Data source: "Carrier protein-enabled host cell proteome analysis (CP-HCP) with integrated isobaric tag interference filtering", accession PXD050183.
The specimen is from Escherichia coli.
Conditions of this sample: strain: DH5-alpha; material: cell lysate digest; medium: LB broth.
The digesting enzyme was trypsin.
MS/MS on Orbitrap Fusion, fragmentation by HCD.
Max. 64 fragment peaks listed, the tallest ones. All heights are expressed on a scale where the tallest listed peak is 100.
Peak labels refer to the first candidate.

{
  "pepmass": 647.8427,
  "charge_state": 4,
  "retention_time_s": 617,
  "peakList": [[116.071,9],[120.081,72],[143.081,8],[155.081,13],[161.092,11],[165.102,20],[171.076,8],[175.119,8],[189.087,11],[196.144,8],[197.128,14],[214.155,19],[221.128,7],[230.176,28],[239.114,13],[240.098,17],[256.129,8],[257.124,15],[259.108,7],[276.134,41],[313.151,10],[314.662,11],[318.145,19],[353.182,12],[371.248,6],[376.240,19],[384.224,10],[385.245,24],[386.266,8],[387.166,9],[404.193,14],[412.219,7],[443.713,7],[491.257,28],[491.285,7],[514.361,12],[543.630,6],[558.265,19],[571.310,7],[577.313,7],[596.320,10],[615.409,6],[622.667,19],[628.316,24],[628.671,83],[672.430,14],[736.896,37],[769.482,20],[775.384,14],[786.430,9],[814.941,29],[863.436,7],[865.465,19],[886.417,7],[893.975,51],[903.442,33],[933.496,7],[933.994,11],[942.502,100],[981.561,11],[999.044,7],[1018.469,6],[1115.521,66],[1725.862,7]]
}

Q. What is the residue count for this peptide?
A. It has 21 residues.

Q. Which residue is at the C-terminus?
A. It is arginine (R).

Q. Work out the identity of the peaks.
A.
175.119 → y(1) +R
491.257 → y(4) +SQT
628.316 → y(5) +H
314.662 → y(5) 2+
775.384 → y(6) +F
903.442 → y(7) +Q
1018.469 → y(8) +D
1115.521 → y(9) +P
558.265 → y(9) 2+
736.896 → y(10) 2+ +K[+229.1629]
786.430 → y(11) 2+ +V
814.941 → y(12) 2+ +G
543.630 → y(12) 3+
865.465 → y(13) 2+ +T
577.313 → y(13) 3+
893.975 → y(14) 2+ +G
596.320 → y(14) 3+
942.502 → y(15) 2+ +P
628.671 → y(15) 3+
999.044 → y(16) 2+ +L
189.087 → b(2) +ST
886.417 → y(7)-NH3
443.713 → y(7)-NH3 2+
933.496 → y(15)-H2O 2+
933.994 → y(15)-NH3 2+
171.076 → b(2)-H2O
318.145 → b(3)-H2O
161.092 → a(2)
155.081 → internal PG
256.129 → internal PGT
257.124 → internal QQ
276.134 → internal FQ
313.151 → internal PGTG
404.193 → internal FQQ
412.219 → internal PGTGV
769.482 → internal PGTGVK[+229.1629]
120.081 → imm F

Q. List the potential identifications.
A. STFQQLPGTGVK[+229.1629]PDQFHSQTR
Confidence: 0.99

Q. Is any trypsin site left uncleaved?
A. Zero missed sites.

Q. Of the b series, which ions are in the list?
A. b2.